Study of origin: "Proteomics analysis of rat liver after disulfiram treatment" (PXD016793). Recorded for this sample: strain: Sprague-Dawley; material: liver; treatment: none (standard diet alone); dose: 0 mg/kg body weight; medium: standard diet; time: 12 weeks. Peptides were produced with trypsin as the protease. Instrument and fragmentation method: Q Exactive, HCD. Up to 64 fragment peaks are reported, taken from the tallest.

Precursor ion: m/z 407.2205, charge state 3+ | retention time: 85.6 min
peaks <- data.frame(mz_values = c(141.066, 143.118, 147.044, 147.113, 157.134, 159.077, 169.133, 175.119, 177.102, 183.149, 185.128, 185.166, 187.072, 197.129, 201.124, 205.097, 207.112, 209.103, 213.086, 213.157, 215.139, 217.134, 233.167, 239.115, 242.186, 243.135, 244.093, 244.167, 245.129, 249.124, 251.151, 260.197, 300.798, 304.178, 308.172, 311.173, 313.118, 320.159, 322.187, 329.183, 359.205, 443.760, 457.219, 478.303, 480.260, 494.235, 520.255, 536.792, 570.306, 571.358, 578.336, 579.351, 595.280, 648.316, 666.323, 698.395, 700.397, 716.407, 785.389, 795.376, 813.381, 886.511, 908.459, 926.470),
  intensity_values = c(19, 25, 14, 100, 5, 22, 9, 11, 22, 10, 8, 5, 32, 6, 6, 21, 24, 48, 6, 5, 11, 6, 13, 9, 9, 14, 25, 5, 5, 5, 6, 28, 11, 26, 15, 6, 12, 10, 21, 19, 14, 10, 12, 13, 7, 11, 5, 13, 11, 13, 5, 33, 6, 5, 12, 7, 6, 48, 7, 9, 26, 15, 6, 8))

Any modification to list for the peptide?
No.

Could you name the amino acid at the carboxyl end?
Lysine, i.e. K.

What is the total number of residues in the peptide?
Its length is 11 residues.

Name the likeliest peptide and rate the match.
FGEGIHTAFLK (prob. 0.99)

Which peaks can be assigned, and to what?
147.113	y1
260.197	y2
478.303	y4
579.351	y5
716.407	y6
886.511	y8
443.760	y8(2+)
536.792	y10(2+)
205.097	b2
813.381	b8
242.186	y2-H2O
698.395	y6-H2O
795.376	b8-H2O
177.102	a2
785.389	a8
244.093	internal GEG
308.172	internal GIH
320.159	internal TAF
457.219	internal HTAF

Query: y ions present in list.
y1, y2, y4, y5, y6, y8 and y10.